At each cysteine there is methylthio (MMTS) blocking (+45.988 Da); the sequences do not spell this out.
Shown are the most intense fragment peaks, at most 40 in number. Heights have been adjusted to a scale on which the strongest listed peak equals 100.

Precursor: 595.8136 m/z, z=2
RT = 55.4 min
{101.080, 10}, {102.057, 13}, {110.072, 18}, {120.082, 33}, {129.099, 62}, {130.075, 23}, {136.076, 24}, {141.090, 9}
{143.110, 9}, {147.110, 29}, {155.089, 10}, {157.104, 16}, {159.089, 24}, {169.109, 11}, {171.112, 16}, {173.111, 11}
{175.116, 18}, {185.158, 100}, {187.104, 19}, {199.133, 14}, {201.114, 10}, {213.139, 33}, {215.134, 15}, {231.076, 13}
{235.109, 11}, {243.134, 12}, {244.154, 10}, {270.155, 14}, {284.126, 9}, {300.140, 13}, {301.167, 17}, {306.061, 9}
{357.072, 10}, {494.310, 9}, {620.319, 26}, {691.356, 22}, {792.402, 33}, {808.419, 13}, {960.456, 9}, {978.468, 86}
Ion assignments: 175.116 is y_1 +R; 620.319 is y_6; 691.356 is y_7 +A; 792.402 is y_8 +T; 978.468 is y_10 +GE; 960.456 is y_10-H2O; 102.057 is imm(E)
Leading candidate: VIGETAGSMLGR
Certainty: fairly high, 90%
Could also be: none close
Modifications: none
Formula: C49H87N15O17S
Theoretical neutral mass: 1189.6125 Da
Intensity explained: 25%
Bonds covered: 5 of 11
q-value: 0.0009
Measured neutral mass: 1189.613 Da

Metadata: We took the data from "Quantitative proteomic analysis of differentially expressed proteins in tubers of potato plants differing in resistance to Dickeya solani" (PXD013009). The sample is from Solanum tuberosum. The sample: material: tuber tissue. Peptides were produced with trypsin as the protease. Acquisition instrument: Q Exactive.